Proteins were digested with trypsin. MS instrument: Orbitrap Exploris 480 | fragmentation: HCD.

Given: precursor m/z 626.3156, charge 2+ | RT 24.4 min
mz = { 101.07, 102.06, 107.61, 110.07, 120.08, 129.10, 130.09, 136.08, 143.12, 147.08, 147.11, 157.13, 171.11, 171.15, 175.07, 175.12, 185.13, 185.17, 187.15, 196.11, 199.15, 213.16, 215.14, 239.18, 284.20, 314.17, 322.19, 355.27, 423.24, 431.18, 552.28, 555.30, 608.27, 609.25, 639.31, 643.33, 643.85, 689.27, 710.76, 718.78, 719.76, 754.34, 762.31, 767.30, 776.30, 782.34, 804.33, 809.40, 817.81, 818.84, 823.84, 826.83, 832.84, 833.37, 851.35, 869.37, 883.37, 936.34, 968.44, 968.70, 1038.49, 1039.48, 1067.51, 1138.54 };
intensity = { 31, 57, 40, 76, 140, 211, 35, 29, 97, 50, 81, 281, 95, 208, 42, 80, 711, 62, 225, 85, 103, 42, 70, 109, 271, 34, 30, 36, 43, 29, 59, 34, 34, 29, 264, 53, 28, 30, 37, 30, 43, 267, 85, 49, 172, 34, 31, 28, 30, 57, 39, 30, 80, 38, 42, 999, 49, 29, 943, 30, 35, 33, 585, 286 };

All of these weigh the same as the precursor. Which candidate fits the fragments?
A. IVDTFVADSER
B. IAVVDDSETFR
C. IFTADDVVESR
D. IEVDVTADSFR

The answer is B. Per candidate, the matched b and y ions number 4 for A, 12 for B, 2 for C and 3 for D.

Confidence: near certain
Identified fragments: 869.37 y7, 968.44 y8, 185.13 b2, 1067.51 y9, 1138.54 y10, 157.13 a2, 284.20 b3, 754.34 y6, 639.31 y5, 171.15 VV-CO internal, 120.08 immonium F, 199.15 VV internal, 143.12 AV-CO internal, 171.11 AV internal, 175.12 y1, 552.28 y4, 102.06 immonium E, 423.24 y3, 851.35 y7-H2O, 314.17 VVD internal, 322.19 y2